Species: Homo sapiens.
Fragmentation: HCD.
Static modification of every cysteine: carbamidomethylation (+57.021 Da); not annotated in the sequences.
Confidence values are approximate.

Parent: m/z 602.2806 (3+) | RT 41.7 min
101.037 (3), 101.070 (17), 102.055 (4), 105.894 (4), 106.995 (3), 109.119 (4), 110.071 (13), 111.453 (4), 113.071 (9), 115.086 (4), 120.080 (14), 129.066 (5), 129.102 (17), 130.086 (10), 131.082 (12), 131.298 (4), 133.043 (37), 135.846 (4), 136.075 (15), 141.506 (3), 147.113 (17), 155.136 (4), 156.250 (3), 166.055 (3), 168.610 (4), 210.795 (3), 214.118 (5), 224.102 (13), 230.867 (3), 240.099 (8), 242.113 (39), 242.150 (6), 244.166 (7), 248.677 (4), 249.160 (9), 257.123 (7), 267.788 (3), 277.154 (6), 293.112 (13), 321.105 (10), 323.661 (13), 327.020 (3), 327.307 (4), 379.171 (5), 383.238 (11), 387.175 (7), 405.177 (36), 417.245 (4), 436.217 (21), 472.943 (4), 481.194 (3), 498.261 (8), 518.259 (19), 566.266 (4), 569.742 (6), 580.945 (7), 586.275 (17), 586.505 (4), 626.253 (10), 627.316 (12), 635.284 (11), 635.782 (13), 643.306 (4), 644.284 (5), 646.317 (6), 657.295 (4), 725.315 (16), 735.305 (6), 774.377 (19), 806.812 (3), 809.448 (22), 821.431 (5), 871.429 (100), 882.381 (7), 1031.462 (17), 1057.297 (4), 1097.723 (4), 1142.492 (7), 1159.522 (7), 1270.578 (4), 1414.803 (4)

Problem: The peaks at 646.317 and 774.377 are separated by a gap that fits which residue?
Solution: Observed 128.060, residue mass 128.059, matched to glutamine (Q).

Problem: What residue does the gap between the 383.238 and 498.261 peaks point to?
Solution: Observed difference: 115.023. Matching residue: aspartate (D). Residue mass: 115.027.

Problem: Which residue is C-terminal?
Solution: Lysine, i.e. K.

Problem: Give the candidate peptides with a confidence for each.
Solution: [Acetyl]-AQYLQQCPFEDHVK
Chance of being right: 99%

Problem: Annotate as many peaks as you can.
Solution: 101.070 -> imm. Q | 102.055 -> imm. E | 110.071 -> imm. H | 120.080 -> imm. F | 129.102 -> y1-H2O | 130.086 -> y1-NH3 | 133.043 -> imm. C(cam) | 136.075 -> imm. Y | 147.113 -> y1 | 214.118 -> a2 | 224.102 -> b2-H2O | 242.113 -> b2 | 242.150 -> int LQ | 249.160 -> int YL-CO | 257.123 -> int QQ | 277.154 -> int YL | 383.238 -> y3 | 405.177 -> b3 | 436.217 -> y7++ | 498.261 -> y4 | 518.259 -> b4 | 626.253 -> int PFEDH | 635.284 -> y10-H2O++ | 635.782 -> y10-NH3++ | 644.284 -> y10++ | 646.317 -> b5 | 774.377 -> b6 | 871.429 -> y7 | 1031.462 -> b8 | 1142.492 -> y9-NH3 | 1159.522 -> y9

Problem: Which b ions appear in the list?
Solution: b2, b3, b4, b5, b6 and b8.

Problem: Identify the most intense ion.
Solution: For m/z 871.429, the assignment is y7: the last 7 residues (PFEDHVK), charge 1+.

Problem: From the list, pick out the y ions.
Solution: y1, y3, y4, y7, y9 and y10.

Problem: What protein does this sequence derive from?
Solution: Albumin (ALB, P02768), residues 52 to 65.